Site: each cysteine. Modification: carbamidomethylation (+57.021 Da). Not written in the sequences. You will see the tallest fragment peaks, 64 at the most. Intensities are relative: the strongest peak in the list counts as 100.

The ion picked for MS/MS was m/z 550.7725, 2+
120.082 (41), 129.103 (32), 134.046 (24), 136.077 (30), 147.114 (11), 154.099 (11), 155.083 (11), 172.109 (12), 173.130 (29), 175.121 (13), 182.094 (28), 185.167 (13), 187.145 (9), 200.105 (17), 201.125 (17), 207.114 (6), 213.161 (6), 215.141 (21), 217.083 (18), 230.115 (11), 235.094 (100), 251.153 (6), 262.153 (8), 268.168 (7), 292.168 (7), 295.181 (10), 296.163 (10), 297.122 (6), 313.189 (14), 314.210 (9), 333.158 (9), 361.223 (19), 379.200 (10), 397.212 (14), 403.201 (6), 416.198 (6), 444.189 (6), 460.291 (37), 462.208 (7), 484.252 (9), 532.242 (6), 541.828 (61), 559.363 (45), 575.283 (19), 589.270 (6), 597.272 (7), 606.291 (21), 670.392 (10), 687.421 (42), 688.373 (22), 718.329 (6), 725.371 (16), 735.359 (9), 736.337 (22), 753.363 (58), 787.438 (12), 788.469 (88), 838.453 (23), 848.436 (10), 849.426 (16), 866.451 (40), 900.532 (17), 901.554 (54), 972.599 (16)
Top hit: KYEQGFITD
Match probability: 99%
Also possible: none in contention
Molecular formula: C50H73N11O17
Calculated monoisotopic mass: 1099.5186 Da
Precursor mass error: +10.8 ppm
Intensity explained: 37%
Cleavages seen: 5 of 8
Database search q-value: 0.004
Source protein: Inosine-5'-monophosphate dehydrogenase 2 (IMPDH2, P12268)
Location: 109-117
Peptide ends: one end was not made by the enzyme
Residues the ladder does not order: K1-Y2, E3-G5
What each peak is: 120.082 F immonium, 134.046 y1, 136.077 Y immonium, 217.083 y2-H2O, 235.094 y2, 292.168 b2, 333.158 internal-QGF, 403.201 b3-H2O, 484.252 b8^2, 532.242 b4-NH3, 589.270 b5-NH3, 606.291 b5, 725.371 a6, 735.359 b6-H2O, 736.337 b6-NH3, 753.363 b6, 838.453 a7, 848.436 b7-H2O, 849.426 b7-NH3, 866.451 b7

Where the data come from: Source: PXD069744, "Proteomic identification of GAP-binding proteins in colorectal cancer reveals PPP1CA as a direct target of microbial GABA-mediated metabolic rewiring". This sample is of Homo sapiens origin. Experimental condition: strain: RKO; material: cell lysate; health: colorectal cancer; treatment: vehicle (DMSO). Proteins were cut into peptides with trypsin. Instrument used: Orbitrap Fusion Lumos. Fragmentation used: HCD.